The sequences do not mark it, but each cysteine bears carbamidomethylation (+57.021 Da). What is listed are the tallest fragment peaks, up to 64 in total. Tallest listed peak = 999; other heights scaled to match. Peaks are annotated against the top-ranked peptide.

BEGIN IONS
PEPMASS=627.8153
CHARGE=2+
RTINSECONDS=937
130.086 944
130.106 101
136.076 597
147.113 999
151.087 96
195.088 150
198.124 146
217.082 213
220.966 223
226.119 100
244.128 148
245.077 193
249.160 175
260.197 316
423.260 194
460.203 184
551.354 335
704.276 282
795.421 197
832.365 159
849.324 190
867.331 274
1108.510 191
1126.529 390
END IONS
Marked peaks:
mz,ion
147.11,y1 +K
260.20,y2 +L
423.26,y3 +Y
551.35,y4 +K
795.42,y6 +ED
1126.53,y9 +SED
460.20,b4
704.28,b6 +ED
832.37,b7 +K
1108.51,b9 +YL
130.09,y1-NH3
198.12,b2-H2O
217.08,int SE
244.13,int DK
245.08,int ED
136.08,imm. Y
Top hit: KSEDEDKYLK
How sure: 0.99
Other possibilities: nothing close
Theoretical neutral mass: 1253.6139 Da | Error: +1.7 ppm | Intensity explained: 81% | Cleavages seen: 6 of 9 | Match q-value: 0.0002 | Protein: Secreted phosphoprotein 1 (SPP1, F7AYC1) | Neutral mass: 1253.616 Da

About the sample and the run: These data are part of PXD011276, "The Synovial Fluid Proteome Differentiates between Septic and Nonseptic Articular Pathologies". Sample: Equus caballus. Conditions of this sample: material: synovial fluid; health: osteochondrosis; extract: ProteoMiner low-abundance protein enrichment, on-bead tryptic digest. Proteins were digested with trypsin. Data were collected on Q Exactive.